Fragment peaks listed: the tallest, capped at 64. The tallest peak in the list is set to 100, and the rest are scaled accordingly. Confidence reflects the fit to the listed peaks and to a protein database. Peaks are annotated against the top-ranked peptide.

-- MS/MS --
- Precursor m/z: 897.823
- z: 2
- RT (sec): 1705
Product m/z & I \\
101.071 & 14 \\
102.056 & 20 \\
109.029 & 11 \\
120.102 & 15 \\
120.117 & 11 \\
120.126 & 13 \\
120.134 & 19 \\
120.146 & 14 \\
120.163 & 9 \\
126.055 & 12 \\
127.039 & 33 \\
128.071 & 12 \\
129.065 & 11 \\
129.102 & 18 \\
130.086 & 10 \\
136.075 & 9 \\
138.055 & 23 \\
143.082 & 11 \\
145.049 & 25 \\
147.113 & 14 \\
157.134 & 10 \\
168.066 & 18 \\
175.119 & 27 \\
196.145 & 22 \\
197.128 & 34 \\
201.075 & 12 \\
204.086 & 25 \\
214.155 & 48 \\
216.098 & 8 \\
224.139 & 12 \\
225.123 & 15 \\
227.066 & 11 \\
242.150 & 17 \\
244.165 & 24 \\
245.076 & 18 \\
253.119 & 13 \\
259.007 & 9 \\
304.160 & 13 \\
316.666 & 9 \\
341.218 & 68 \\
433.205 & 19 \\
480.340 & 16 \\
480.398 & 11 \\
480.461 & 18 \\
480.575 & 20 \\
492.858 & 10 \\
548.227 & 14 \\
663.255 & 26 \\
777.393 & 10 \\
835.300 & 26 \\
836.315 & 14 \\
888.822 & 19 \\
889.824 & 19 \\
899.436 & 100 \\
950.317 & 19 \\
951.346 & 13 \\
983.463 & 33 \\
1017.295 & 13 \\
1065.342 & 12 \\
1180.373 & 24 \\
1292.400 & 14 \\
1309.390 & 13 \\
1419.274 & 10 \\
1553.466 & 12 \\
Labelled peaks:
m/z 101.07: a1
m/z 102.06: Imm-E
m/z 175.12: y1
m/z 214.16: a2
m/z 224.14: b2-H2O
m/z 225.12: b2-NH3
m/z 242.15: b2
m/z 304.16: y2
m/z 433.21: y3
m/z 548.23: y4
m/z 663.26: y5
m/z 835.30: y7
m/z 888.82: precursor-H2O^2
m/z 950.32: y8
m/z 1065.34: y9
m/z 1180.37: y10
m/z 1292.40: y11-NH3
m/z 1553.47: y13
Top hit: QLEDEDDDGDDDEER
Match confidence: almost certain, 99%
Competing matches: none found
Modifications: none; Elemental formula: C67H99N19O39; Calculated mass: 1793.6348 Da; Share of listed intensity explained: 29%; Cleavages seen: 10 of 14; Organism: Drosophila melanogaster; Precursor neutral mass: 1793.631 Da; Residues the ladder does not order: Q1-L2, E3-E5, G9-D10

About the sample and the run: The sample material stems from Drosophila melanogaster. Proteins were cut into peptides with trypsin. Fragmentation by HCD; spectra measured on Q Exactive.